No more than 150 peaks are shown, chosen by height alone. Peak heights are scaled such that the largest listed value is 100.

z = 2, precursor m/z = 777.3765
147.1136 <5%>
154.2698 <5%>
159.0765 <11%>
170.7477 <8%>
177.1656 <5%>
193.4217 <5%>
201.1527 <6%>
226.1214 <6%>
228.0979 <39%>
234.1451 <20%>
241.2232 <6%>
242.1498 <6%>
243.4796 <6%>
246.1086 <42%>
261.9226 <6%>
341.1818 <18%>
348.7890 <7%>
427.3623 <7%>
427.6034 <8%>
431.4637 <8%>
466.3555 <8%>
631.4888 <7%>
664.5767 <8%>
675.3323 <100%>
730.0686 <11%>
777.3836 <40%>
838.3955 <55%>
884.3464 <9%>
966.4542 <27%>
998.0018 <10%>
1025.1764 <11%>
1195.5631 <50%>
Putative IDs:
* SASLTQQYPASGESK (99%)
Elemental formula: C65H104N18O26 | Precursor error: +1.0 ppm | Bond coverage: 8 of 14 | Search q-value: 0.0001 | Protein's organism: Mus musculus | Residues whose order the peaks leave open: S1-A2, T5-Q6, P9-E13
Matched peaks: 147.1136 = y1, 234.1451 = y2, 675.3323 = y7, 838.3955 = y8, 966.4542 = y9, 1195.5631 = y11, 159.0765 = b2, 246.1086 = b3, 228.0979 = b3-H2O, 341.1818 = b4-H2O

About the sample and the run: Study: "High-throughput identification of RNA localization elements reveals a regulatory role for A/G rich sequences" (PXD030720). The sample derives from Mus musculus. The sample: material: RNA pull-down eluate from differentiated neuronal cell lysate; extract: desthiobiotinylated RNA affinity purification. The enzyme used for digestion was trypsin. Which instrument? Q Exactive HF. Fragment peaks have been charge-reduced to 1+ wherever their charge could be determined.